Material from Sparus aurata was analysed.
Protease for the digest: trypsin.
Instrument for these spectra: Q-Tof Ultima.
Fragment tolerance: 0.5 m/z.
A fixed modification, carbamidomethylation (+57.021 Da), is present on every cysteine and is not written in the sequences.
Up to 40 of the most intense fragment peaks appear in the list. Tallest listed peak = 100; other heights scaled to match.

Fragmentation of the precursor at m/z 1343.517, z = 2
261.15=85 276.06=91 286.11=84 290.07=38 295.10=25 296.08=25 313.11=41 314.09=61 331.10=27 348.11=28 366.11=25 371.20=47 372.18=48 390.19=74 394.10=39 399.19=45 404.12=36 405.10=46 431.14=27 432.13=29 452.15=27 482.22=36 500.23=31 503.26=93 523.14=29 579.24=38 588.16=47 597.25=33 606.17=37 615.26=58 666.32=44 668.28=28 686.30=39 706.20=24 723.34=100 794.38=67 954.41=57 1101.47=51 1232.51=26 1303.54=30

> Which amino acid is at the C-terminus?
Lysine [K].

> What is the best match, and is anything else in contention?
DCENSYPGMITDAMFCAGYLEGGK
Confidence in the match: confident, 99%
Other possibilities: none close

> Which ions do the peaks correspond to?
261.15 (y(3)+), 276.06 (b(2)+), 390.19 (y(4)+), 405.10 (b(3)+), 503.26 (y(5)+), 588.16 (b(5)-H2O+), 606.17 (b(5)+), 666.32 (y(6)+), 723.34 (y(7)+), 794.38 (y(8)+), 954.41 (y(9)+), 1101.47 (y(10)+), 1232.51 (y(11)+), 1303.54 (y(12)+)